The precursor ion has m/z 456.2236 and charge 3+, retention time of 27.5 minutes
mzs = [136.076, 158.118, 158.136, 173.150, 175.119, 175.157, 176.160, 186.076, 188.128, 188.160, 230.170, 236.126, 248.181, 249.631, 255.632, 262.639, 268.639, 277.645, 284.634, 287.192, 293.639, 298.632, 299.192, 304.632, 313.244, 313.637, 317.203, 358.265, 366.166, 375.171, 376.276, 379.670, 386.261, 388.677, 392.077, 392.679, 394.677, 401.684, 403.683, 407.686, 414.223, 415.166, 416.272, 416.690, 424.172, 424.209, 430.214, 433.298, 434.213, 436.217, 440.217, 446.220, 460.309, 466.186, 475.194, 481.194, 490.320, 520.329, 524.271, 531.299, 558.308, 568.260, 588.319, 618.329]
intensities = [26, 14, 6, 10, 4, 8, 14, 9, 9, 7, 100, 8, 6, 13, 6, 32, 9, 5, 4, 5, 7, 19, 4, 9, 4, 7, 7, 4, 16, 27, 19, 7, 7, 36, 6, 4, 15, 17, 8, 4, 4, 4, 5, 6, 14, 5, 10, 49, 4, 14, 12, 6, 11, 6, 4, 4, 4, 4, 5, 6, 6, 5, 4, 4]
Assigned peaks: imm Y 136.076 | tag ion 230.170 | y3-18^2 284.634 | y3^2 293.639 | b1 317.203 | y1-18 358.265 | y4-18^2 366.166 | y4^2 375.171 | y1 376.276 | b2 416.272 | y5-17^2 424.172 | y2 433.298 | y3-18 568.260 | b4 618.329
Putative peptide: (+229.16)-SVSDYDGK(+229.16) and a calcium ion in place of two protons (+37.947 Da), position not fixed by the fragments
Chance of being right: 90%
Source protein: Protein disulfide-isomerase (P4hb, P09103); Taxon: Mus musculus; Precursor neutral mass: 1365.649 Da

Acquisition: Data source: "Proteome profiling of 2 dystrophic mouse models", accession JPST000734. The sample was taken from Mus musculus. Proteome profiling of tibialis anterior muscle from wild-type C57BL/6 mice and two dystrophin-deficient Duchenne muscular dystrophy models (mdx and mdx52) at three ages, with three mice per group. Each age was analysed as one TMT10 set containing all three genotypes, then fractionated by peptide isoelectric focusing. Experimental condition: strain: C57BL/6 background; material: tibialis anterior muscle; health: mixed: healthy and Duchenne muscular dystrophy models; multiplexed genotypes: wild type, mdx, mdx52 (3 mice each); fraction: IEF fraction 29. Protease: trypsin. Instrument used: Q Exactive. Fragmentation used: HCD.